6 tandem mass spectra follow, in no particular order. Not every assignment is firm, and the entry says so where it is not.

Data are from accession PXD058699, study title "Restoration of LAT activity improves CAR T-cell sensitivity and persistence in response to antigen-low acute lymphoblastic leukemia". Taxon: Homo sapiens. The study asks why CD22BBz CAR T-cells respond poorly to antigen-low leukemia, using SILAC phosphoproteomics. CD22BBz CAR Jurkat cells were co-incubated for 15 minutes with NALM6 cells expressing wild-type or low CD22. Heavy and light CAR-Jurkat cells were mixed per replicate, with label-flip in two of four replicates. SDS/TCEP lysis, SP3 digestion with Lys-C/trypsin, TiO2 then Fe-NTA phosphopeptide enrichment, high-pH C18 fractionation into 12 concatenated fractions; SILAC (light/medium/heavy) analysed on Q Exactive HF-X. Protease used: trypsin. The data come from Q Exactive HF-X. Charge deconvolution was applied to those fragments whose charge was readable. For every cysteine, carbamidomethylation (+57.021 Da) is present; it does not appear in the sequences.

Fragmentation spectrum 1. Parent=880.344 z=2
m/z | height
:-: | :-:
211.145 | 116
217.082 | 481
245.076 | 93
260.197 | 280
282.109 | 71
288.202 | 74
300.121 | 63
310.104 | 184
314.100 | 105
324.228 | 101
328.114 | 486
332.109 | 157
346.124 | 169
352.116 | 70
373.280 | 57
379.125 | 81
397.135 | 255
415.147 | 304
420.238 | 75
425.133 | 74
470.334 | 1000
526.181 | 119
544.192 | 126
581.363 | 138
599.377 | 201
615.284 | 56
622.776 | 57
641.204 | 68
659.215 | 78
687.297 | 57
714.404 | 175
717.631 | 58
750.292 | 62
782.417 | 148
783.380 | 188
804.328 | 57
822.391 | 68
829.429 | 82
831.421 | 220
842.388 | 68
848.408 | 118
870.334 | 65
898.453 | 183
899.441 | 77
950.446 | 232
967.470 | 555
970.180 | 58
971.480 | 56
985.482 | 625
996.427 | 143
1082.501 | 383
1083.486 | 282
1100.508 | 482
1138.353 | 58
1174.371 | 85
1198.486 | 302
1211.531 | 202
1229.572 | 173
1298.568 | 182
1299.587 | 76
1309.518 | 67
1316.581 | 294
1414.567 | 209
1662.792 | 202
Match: ESESEDSS[Phospho]DDEPLIK (prob. 98%)
Modified residues: phosphorylation on S8
Bonds covered: 10 of 14
Measured neutral mass: 1758.673 Da
Marked peaks:
470.33 y4
985.48 y9-H3PO4
328.11 b3-H2O
1100.51 y10-H3PO4
217.08 b2
415.15 b4-H2O
1198.49 y10
1316.58 y12-H3PO4
260.20 y2
1414.57 y12
599.38 y5
898.45 y8-H3PO4
714.40 y6
346.12 b3
332.11 internal-SED
996.43 y8
581.36 y5-H2O
544.19 b5-H2O
211.15 internal-PL
314.10 internal-SED-H2O
324.23 internal-PLI
245.08 internal-ED
829.43 y7
659.22 b6-H2O
899.44 y8-H3PO4 M+1
1309.52 y11-H2O
373.28 y3
615.28 y11-H3PO4²⁺

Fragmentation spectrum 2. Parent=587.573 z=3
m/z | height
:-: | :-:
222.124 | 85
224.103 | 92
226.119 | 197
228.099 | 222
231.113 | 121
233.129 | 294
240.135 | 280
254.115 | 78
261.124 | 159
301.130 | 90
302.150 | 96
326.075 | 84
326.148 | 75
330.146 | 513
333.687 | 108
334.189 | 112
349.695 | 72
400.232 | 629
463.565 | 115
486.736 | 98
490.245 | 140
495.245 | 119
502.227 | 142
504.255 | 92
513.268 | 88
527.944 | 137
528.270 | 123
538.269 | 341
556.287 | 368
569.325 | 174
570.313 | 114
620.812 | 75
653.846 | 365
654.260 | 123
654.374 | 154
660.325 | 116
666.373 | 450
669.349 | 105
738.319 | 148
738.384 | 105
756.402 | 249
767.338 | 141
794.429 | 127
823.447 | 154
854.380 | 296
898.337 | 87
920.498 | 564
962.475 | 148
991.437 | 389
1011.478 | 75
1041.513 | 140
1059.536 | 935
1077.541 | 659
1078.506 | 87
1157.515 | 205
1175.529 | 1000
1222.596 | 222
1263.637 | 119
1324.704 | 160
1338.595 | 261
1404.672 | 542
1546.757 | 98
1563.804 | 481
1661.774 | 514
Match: SAS[Phospho]PYPSHSLSS[Phospho]PQR (prob. 70%); or S[Phospho]ASPYPSHSLSS[Phospho]PQR (prob. 20%); or SAS[Phospho]PYPSHSLS[Phospho]SPQR (prob. 5%)
Measured neutral mass: 1759.697 Da
Marked peaks (top candidate):
1175.53 y10
1077.54 y10-H3PO4
400.23 y3
991.44 y8
556.29 y5-H3PO4
854.38 y7
1338.60 y11
756.40 y7-H3PO4
228.10 b3-H3PO4
1157.52 y10-H2O
767.34 y6
654.26 y5
326.08 b3
620.81 y11-H3PO4²⁺

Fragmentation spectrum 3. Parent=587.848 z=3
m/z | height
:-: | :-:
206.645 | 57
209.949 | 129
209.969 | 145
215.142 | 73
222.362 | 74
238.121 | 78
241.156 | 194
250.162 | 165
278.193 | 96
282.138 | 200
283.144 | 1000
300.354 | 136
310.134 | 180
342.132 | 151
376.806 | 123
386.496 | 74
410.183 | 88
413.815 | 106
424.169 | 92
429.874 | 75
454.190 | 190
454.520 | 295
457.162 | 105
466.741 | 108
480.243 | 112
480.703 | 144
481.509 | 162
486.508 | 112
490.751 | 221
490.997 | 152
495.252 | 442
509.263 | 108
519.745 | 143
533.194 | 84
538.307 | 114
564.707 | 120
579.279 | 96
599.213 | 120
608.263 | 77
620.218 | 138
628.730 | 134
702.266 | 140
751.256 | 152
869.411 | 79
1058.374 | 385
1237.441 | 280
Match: unassigned
Measured neutral mass: 1760.522 Da

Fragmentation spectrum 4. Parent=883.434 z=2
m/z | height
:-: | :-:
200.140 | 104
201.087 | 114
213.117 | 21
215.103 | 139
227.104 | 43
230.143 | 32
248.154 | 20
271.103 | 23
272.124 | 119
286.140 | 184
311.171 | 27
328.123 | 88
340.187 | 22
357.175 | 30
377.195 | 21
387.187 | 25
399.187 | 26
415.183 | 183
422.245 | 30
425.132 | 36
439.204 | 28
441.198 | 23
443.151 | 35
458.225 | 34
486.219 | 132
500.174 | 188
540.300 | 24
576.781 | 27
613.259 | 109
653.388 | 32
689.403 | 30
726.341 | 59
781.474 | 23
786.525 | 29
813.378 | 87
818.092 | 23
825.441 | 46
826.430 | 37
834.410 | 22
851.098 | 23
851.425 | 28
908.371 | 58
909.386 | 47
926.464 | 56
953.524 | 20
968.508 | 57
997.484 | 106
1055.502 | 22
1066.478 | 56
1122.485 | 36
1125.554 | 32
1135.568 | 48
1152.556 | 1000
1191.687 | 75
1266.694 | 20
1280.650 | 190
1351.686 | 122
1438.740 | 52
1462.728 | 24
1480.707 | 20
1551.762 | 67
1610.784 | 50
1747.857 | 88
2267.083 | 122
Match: DVAEAKPELSLLGDGDH (prob. 99%)
Modified residues: none
Bonds covered: 15 of 16
Measured neutral mass: 1764.853 Da
Marked peaks:
1152.56 y11
1280.65 y12
500.17 y5
286.14 b3
415.18 b4
215.10 b2
486.22 b5
1351.69 y13
272.12 internal-AEA
201.09 internal-AE
613.26 y6
200.14 internal-AK
328.12 y3
813.38 y8
1551.76 y15
726.34 y7
926.46 y9
1438.74 b14
1610.78 b16
227.10 internal-PE
443.15 y4
458.23 a5
653.39 internal-PELSLL
576.78 y11²⁺
387.19 a4
540.30 internal-PELSL
1462.73 y14-H2O
271.10 y2
1055.50 y10
340.19 internal-PEL
1266.69 b12

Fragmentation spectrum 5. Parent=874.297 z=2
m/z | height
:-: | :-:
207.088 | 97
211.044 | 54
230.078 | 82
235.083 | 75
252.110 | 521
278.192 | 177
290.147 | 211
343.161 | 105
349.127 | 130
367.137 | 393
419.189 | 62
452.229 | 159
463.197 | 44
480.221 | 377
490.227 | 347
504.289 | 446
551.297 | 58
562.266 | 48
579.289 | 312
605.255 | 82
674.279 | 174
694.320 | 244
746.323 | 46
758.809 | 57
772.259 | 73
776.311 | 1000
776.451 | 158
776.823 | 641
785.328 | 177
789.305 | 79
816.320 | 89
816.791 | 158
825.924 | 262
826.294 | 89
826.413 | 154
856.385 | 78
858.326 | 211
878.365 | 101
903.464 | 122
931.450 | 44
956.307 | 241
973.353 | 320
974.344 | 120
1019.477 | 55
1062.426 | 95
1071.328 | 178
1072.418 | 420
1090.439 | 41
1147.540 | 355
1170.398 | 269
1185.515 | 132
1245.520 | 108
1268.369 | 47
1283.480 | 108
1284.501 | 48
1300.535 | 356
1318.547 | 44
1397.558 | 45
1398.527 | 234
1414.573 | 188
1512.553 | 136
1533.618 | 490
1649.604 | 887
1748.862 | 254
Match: HNDIVDS[Phospho]DS[Phospho]DAEDR (prob. 99%)
Modified residues: phosphorylation on S7 and phosphorylation on S9
Bonds covered: 10 of 13
Measured neutral mass: 1746.579 Da
Marked peaks:
252.11 b2
367.14 b3
480.22 b4
490.23 y4
579.29 b5
1170.40 y10-H3PO4
694.32 b6
956.31 y8-H3PO4
1398.53 y12-H3PO4
290.15 y2
1071.33 y9-H3PO4
674.28 y6-H3PO4
452.23 a4
1512.55 y13-H3PO4
349.13 b3-H2O
1283.48 y11-H3PO4
343.16 internal-NDI
878.37 b8-H3PO4
605.26 y5
789.31 y7-H3PO4
235.08 b2-NH3
772.26 y6
419.19 y3
551.30 a5
562.27 b5-NH3
1284.50 y11-H3PO4 M+1
1268.37 y10
463.20 b4-NH3

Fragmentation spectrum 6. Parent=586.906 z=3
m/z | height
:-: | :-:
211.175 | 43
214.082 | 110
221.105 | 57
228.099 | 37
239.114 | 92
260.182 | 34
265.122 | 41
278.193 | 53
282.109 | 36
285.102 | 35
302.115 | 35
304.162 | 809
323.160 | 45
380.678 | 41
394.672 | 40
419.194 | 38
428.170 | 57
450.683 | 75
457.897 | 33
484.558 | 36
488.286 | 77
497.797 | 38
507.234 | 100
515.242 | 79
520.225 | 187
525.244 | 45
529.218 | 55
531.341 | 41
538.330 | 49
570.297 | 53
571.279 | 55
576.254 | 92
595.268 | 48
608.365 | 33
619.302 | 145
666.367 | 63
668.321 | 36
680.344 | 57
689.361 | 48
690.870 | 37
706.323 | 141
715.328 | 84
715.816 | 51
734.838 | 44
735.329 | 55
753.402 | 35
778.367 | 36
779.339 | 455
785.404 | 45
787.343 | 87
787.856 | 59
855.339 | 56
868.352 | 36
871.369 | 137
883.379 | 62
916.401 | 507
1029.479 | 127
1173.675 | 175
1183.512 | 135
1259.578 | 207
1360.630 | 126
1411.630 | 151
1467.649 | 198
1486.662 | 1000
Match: SSGS[Phospho]TTELHCVTDER (prob. 50%); or SS[Phospho]GSTTELHCVTDER (prob. 25%); or SSGST[Phospho]TELHCVTDER (prob. 15%); or S[Phospho]SGSTTELHCVTDER (prob. 5%)
Measured neutral mass: 1757.696 Da
Marked peaks (top candidate):
304.16 y2
916.40 y7
779.34 y6
1259.58 y10
520.23 y4
619.30 y5
1029.48 y8
1360.63 y11
214.08 b3-H2O
787.34 y14-H3PO4²⁺
715.33 y12-H3PO4²⁺
515.24 y8²⁺
787.86 y14-H3PO4²⁺ M+1
419.19 y3